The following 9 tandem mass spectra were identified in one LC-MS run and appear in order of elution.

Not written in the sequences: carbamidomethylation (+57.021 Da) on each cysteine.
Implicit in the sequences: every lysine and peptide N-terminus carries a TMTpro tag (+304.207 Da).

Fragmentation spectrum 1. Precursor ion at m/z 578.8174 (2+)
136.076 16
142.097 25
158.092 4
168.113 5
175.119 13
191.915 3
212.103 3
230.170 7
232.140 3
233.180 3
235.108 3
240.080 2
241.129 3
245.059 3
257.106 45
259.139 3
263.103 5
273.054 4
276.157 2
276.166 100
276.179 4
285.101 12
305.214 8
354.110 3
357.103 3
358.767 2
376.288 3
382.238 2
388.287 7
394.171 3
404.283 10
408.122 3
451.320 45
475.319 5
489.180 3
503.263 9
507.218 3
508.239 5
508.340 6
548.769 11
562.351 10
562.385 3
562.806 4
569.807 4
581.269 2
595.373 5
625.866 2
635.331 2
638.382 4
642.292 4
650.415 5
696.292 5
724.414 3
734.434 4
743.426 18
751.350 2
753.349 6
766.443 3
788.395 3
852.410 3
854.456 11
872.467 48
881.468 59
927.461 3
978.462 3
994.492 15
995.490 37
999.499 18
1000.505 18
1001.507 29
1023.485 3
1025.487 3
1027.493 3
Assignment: VAYQDTR
Certainty: probable
Interpreted peaks: {"y1": 175.119, "y2": 276.166, "y6": 753.349, "b1": 404.283, "b2": 475.319, "b3": 638.382, "b4": 766.443, "b5": 881.468, "y1-NH3": 158.092, "y2-NH3": 259.139, "a1": 376.288, "precursor-H2O++": 569.807, "imm(Y)": 136.076, "cleaved tag": 305.214}

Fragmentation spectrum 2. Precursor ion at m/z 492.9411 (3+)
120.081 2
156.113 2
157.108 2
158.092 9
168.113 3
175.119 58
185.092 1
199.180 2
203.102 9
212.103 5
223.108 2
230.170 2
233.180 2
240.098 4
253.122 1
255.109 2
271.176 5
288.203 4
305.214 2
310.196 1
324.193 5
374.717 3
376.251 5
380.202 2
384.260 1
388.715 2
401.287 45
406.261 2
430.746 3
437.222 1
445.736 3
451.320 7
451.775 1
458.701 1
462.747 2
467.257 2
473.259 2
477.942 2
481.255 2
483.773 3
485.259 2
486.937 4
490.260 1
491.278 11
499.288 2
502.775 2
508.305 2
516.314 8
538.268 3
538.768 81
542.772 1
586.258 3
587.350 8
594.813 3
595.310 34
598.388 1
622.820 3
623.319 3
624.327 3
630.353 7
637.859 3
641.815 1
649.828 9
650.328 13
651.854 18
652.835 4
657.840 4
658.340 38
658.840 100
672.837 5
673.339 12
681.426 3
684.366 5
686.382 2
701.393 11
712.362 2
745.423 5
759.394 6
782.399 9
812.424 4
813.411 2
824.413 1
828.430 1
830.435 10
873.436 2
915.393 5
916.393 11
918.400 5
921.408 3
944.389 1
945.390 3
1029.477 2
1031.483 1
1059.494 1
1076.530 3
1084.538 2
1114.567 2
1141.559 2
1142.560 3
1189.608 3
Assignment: ADRENADIIR
Certainty: confident
Interpreted peaks: {"y1": 175.119, "y2": 288.203, "y3": 401.287, "y4": 516.314, "y5": 587.350, "y6": 701.393, "y7": 830.435, "b1": 376.251, "b2": 491.278, "b3++": 324.193, "b4++": 388.715, "b5++": 445.736, "b6++": 481.255, "b7": 1076.530, "b7++": 538.768, "b8": 1189.608, "b8++": 595.310, "b9++": 651.854, "y1-H2O": 157.108, "y1-NH3": 158.092, "y2-NH3": 271.176, "y3-NH3": 384.260, "y4-NH3": 499.288, "y6-NH3": 684.366, "y7-H2O": 812.424, "y7-NH3": 813.411, "y8-NH3++": 485.259, "y9-NH3": 1084.538, "y9-NH3++": 542.772, "b3-NH3": 630.353, "b4-NH3": 759.394, "b4-NH3++": 380.202, "b5-NH3": 873.436, "b5-NH3++": 437.222, "b7-NH3": 1059.494, "precursor-H2O+++": 486.937, "cleaved tag": 305.214}

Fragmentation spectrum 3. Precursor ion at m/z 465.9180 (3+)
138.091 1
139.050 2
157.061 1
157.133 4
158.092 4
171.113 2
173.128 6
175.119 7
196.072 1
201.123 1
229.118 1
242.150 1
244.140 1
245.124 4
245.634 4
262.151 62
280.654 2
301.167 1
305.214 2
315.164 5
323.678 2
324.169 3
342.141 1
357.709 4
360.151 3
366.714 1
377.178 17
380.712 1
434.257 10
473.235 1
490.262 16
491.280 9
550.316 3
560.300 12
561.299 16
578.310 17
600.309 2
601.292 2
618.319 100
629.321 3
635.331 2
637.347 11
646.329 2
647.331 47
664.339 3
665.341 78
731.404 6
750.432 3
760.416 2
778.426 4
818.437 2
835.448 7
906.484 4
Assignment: EGSSIGAIDSR
Certainty: confident
Interpreted peaks: {"y1": 175.119, "y2": 262.151, "y3": 377.178, "y4": 490.262, "y4++": 245.634, "y5": 561.299, "y6": 618.319, "y7": 731.404, "y8": 818.437, "b1": 434.257, "b2": 491.280, "b3": 578.310, "b4": 665.341, "b5": 778.426, "b6": 835.448, "b7": 906.484, "y1-NH3": 158.092, "y2-H2O": 244.140, "y2-NH3": 245.124, "y3-NH3": 360.151, "y4-NH3": 473.235, "y6-H2O": 600.309, "y6-NH3": 601.292, "b3-H2O": 560.300, "b4-H2O": 647.331, "b5-H2O": 760.416, "a3": 550.316, "a4": 637.347, "a5": 750.432, "internal-IG": 171.113, "internal-SI-CO": 173.128, "internal-SI": 201.123, "internal-ID": 229.118, "internal-IGA": 242.150, "cleaved tag": 305.214}

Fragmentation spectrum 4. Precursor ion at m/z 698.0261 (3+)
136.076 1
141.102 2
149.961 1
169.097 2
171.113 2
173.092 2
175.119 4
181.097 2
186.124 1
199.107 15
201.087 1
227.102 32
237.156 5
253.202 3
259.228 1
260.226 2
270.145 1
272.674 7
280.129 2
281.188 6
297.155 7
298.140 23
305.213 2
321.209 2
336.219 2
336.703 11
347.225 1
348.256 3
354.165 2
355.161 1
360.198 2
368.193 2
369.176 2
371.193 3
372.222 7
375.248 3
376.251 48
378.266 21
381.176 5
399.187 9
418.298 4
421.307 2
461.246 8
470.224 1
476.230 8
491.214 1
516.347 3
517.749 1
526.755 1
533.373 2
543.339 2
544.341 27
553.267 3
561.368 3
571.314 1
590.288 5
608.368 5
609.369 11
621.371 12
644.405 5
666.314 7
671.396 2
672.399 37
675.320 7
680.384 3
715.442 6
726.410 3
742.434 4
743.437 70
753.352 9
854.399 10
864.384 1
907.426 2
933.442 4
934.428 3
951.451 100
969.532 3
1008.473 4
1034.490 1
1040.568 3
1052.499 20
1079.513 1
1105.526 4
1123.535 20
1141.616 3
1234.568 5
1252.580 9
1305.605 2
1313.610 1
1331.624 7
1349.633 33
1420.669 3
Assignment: APAQAPEATPTYETGQR
Certainty: confident
Interpreted peaks: {"y1": 175.119, "y3": 360.198, "y4": 461.246, "y5": 590.288, "y6": 753.352, "y7": 854.399, "y8": 951.451, "y8++": 476.230, "y9": 1052.499, "y9++": 526.755, "y10": 1123.535, "y11": 1252.580, "y12": 1349.633, "y12++": 675.320, "y13": 1420.669, "b1": 376.251, "b3": 544.341, "b4": 672.399, "b5": 743.437, "b7": 969.532, "b8": 1040.568, "b9": 1141.616, "y8-H2O": 933.442, "y8-NH3": 934.428, "y9-H2O": 1034.490, "y9-H2O++": 517.749, "y10-H2O": 1105.526, "y10-H2O++": 553.267, "y11-H2O": 1234.568, "y12-H2O": 1331.624, "y12-H2O++": 666.314, "b5-NH3": 726.410, "a1": 348.256, "a3": 516.347, "a4": 644.405, "a5": 715.442, "internal-PA-CO": 141.102, "internal-PA": 169.097, "internal-TP-CO": 171.113, "internal-AT": 173.092, "internal-TP-H2O": 181.097, "internal-TP": 199.107, "internal-EA": 201.087, "internal-PE": 227.102, "internal-ATP": 270.145, "internal-APE-H2O": 280.129, "internal-PAQ": 297.155, "internal-APE": 298.140, "internal-PAQA": 368.193, "internal-APEA": 369.176, "internal-ATPT": 371.193, "internal-PEAT": 399.187, "internal-PTYE": 491.214, "imm(Y)": 136.076, "cleaved tag": 305.213}

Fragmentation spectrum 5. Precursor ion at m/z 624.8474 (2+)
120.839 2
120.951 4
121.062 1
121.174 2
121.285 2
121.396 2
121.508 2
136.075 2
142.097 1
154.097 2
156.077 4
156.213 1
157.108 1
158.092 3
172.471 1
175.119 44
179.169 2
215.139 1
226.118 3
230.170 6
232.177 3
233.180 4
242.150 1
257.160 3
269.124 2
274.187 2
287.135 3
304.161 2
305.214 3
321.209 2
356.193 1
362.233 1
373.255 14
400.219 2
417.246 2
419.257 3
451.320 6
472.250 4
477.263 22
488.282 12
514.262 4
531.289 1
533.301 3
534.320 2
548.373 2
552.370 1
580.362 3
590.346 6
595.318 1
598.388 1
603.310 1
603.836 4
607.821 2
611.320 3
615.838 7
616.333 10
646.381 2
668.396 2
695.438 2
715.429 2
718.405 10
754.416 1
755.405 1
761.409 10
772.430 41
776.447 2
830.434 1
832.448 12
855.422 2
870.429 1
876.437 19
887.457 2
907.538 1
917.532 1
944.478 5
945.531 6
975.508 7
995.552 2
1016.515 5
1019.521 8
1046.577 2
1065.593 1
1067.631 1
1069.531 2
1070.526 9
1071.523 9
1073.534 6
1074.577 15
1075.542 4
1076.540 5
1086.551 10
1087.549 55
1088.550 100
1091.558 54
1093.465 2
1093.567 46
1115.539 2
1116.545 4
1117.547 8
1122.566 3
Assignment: NNIDDVVR
Certainty: confident
Interpreted peaks: {"y1": 175.119, "y2": 274.187, "y3": 373.255, "y4": 488.282, "y5": 603.310, "y7": 830.434, "b1": 419.257, "b2": 533.301, "b3": 646.381, "b4": 761.409, "b5": 876.437, "b6": 975.508, "b7": 1074.577, "y1-H2O": 157.108, "y1-NH3": 158.092, "y2-NH3": 257.160, "a7": 1046.577, "precursor-H2O++": 615.838, "precursor-NH3++": 616.333, "cleaved tag": 305.214}

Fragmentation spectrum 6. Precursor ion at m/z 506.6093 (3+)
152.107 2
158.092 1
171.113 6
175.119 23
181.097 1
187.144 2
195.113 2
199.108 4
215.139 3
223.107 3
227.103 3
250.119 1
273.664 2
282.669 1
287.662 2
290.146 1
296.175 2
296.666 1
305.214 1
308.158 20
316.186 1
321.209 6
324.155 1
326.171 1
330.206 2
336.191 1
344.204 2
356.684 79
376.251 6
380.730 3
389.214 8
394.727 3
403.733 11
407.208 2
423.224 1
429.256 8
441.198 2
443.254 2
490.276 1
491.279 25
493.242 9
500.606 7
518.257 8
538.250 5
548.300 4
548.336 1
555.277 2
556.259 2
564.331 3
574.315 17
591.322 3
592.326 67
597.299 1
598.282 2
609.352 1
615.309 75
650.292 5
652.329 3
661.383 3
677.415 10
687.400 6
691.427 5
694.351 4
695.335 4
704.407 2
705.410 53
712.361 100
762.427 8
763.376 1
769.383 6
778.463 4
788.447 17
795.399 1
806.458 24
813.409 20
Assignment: ADTLTPPEVDR
Certainty: confident
Interpreted peaks: {"y1": 175.119, "y2": 290.146, "y3": 389.214, "y3++": 195.113, "y4": 518.257, "y5": 615.309, "y5++": 308.158, "y6": 712.361, "y6++": 356.684, "y7": 813.409, "y7++": 407.208, "b1": 376.251, "b2": 491.279, "b3": 592.326, "b4": 705.410, "b5": 806.458, "y1-NH3": 158.092, "y5-H2O": 597.299, "y5-NH3": 598.282, "y6-H2O": 694.351, "y6-NH3": 695.335, "y7-H2O": 795.399, "b3-H2O": 574.315, "b4-H2O": 687.400, "b5-H2O": 788.447, "a3": 564.331, "a4": 677.415, "a5": 778.463, "precursor-H2O+++": 500.606, "internal-TP-CO": 171.113, "internal-TP-H2O": 181.097, "internal-TL-CO": 187.144, "internal-TP": 199.108, "internal-TL": 215.139, "internal-PE": 227.103, "internal-TLT": 316.186, "internal-PPE": 324.155, "internal-PEV": 326.171, "internal-PPEV": 423.224, "internal-PEVD": 441.198, "internal-PPEVD": 538.250, "cleaved tag": 305.214}

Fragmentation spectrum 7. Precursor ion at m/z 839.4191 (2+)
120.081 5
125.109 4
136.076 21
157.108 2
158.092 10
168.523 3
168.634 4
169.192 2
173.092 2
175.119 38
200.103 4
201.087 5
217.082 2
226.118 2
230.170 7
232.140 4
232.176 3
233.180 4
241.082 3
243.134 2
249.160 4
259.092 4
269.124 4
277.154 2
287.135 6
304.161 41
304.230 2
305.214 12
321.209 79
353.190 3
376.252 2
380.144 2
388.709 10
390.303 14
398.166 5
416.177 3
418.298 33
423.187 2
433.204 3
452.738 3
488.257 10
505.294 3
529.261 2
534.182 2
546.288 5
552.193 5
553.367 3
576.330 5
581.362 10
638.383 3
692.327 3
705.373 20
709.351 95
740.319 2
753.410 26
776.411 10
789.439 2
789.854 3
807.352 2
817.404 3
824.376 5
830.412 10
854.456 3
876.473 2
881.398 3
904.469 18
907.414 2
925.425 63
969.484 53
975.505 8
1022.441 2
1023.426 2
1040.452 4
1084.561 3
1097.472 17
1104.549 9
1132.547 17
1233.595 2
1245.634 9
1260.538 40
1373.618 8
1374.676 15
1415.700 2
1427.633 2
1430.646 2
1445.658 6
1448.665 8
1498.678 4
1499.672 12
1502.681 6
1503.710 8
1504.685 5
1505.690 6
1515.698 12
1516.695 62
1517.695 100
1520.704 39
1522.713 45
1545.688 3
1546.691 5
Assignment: LYGDTDYLEER
Certainty: confident
Interpreted peaks: {"y1": 175.119, "y2": 304.161, "y3": 433.204, "y4": 546.288, "y5": 709.351, "y6": 824.376, "y7": 925.425, "y8": 1040.452, "y9": 1097.472, "y10": 1260.538, "b1": 418.298, "b2": 581.362, "b3": 638.383, "b4": 753.410, "b5": 854.456, "b6": 969.484, "b7": 1132.547, "b8": 1245.634, "b9": 1374.676, "b10": 1503.710, "y1-H2O": 157.108, "y1-NH3": 158.092, "y2-NH3": 287.135, "y3-NH3": 416.177, "y4-NH3": 529.261, "y5-NH3": 692.327, "y6-NH3": 807.352, "y7-H2O": 907.414, "y8-H2O": 1022.441, "y8-NH3": 1023.426, "a1": 390.303, "a2": 553.367, "a7": 1104.549, "precursor-H2O++": 830.412, "internal-DT": 217.082, "internal-EE-H2O": 241.082, "internal-LE": 243.134, "internal-YL-CO": 249.160, "internal-EE": 259.092, "internal-YL": 277.154, "internal-TDY": 380.144, "imm(Y)": 136.076, "cleaved tag": 305.214}

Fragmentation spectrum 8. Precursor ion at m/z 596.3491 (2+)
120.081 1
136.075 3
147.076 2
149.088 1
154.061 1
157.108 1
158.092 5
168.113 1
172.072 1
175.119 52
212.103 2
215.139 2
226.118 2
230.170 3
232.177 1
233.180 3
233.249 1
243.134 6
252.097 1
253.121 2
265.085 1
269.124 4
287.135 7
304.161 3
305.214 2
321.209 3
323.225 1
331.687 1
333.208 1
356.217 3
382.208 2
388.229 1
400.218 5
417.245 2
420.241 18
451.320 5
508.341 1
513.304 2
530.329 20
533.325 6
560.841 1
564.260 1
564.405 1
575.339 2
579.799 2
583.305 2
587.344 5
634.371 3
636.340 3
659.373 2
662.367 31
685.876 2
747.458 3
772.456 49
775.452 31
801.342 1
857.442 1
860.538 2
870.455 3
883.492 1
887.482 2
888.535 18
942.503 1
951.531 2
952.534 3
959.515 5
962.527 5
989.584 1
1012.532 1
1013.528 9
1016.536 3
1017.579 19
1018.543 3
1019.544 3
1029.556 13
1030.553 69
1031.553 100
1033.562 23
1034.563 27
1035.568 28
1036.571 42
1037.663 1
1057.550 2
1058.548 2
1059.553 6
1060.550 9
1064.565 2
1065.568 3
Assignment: DLELLER
Certainty: confident
Interpreted peaks: {"y1": 175.119, "y2": 304.161, "y3": 417.245, "y4": 530.329, "y5": 659.373, "y6": 772.456, "b1": 420.241, "b2": 533.325, "b3": 662.367, "b4": 775.452, "b5": 888.535, "b6": 1017.579, "y1-H2O": 157.108, "y1-NH3": 158.092, "y2-NH3": 287.135, "y3-NH3": 400.218, "y4-NH3": 513.304, "a3": 634.371, "a4": 747.458, "a5": 860.538, "a6": 989.584, "precursor-H2O++": 587.344, "internal-LEL": 356.217, "cleaved tag": 305.214}

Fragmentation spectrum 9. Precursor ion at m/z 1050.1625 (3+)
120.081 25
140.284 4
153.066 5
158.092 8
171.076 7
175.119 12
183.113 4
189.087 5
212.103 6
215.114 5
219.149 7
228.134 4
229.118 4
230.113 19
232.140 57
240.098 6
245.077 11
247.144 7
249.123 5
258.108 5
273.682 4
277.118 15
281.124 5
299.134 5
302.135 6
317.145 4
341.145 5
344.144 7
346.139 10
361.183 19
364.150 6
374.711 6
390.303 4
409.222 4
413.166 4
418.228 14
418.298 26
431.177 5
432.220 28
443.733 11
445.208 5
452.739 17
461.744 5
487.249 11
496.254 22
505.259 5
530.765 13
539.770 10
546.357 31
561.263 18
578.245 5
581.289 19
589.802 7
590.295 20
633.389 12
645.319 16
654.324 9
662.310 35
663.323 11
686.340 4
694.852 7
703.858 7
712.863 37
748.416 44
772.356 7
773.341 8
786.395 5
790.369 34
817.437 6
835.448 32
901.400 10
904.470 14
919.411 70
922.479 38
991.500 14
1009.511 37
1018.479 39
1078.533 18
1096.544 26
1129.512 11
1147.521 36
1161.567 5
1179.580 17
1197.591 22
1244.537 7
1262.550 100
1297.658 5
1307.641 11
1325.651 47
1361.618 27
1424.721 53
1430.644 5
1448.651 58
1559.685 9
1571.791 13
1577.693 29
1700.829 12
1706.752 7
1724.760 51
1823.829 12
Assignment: LQSDSSSSTQVFESVDEVEQTEAEGR
Certainty: confident
Interpreted peaks: {"y1": 175.119, "y2": 232.140, "y3": 361.183, "y4": 432.220, "y5": 561.263, "y6": 662.310, "y7": 790.369, "y8": 919.411, "y9": 1018.479, "y10": 1147.521, "y11": 1262.550, "y12": 1361.618, "y13": 1448.651, "y14": 1577.693, "y15": 1724.760, "y16": 1823.829, "b1": 418.298, "b2": 546.357, "b3": 633.389, "b4": 748.416, "b5": 835.448, "b6": 922.479, "b7": 1009.511, "b8": 1096.544, "b9": 1197.591, "b10": 1325.651, "b11": 1424.721, "b12": 1571.791, "b13": 1700.829, "y1-NH3": 158.092, "y2-NH3": 215.114, "y7-H2O": 772.356, "y7-NH3": 773.341, "y8-H2O": 901.400, "y10-H2O": 1129.512, "y11-H2O": 1244.537, "y13-H2O": 1430.644, "y14-H2O": 1559.685, "y15-H2O": 1706.752, "b5-H2O": 817.437, "b6-H2O": 904.470, "b7-H2O": 991.500, "b8-H2O": 1078.533, "b9-H2O": 1179.580, "b10-H2O": 1307.641, "a1": 390.303, "a10": 1297.658, "internal-ST-H2O": 171.076, "internal-ST": 189.087, "internal-TQ-H2O": 212.103, "internal-VF-CO": 219.149, "internal-QV": 228.134, "internal-EV": 229.118, "internal-TQ": 230.113, "internal-EQ-H2O": 240.098, "internal-DE": 245.077, "internal-VF": 247.144, "internal-FE-CO": 249.123, "internal-EQ": 258.108, "internal-FE": 277.118, "internal-STQ-H2O": 299.134, "internal-SVD": 302.135, "internal-STQ": 317.145, "internal-VDE": 344.144, "internal-FES-H2O": 346.139, "internal-FES": 364.150, "internal-ESVD": 431.177, "imm(F)": 120.081}

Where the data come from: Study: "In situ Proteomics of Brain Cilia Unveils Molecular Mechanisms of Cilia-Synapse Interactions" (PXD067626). Organism(s): Mus musculus. The protease here was trypsin. Ion dissociation was performed by HCD.